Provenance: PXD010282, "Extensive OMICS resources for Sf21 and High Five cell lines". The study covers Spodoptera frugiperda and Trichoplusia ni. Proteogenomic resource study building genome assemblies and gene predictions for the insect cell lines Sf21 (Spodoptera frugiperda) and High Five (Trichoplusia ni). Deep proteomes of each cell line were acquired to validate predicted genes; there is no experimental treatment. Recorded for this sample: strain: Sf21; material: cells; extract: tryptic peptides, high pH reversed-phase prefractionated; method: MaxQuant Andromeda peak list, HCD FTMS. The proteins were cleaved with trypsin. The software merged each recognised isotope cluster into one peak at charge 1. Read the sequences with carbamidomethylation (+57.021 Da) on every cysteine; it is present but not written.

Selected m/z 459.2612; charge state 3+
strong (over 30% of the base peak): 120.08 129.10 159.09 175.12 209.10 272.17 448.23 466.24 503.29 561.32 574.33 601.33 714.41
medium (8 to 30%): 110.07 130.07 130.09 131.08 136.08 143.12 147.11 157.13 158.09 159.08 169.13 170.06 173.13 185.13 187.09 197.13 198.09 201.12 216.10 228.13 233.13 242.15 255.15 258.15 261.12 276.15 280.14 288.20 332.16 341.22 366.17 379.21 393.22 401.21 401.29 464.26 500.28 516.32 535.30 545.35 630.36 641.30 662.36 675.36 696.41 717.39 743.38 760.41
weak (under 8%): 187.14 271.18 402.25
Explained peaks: imm. H 110.07; y_1-NH3 158.09; y_1 175.12; b_2 209.10; int(AAV) 242.15; y_2-NH3 255.15; int(AVS) 258.15; y_2 272.17; b_3 280.14; b_4 379.21; y_3 401.21; b_5-H2O 448.23; b_5 466.24; y_4 500.28; y_5 601.33; b_7 662.36; y_6-H2O 696.41; y_6 714.41
Proposed peptide: HAAVSPVLTVEPR (confidence 99%)
Modified residues: none; Molecular formula: C61H102N18O18; Intensity explained: 40%; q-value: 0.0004; Measured neutral mass: 1374.762 Da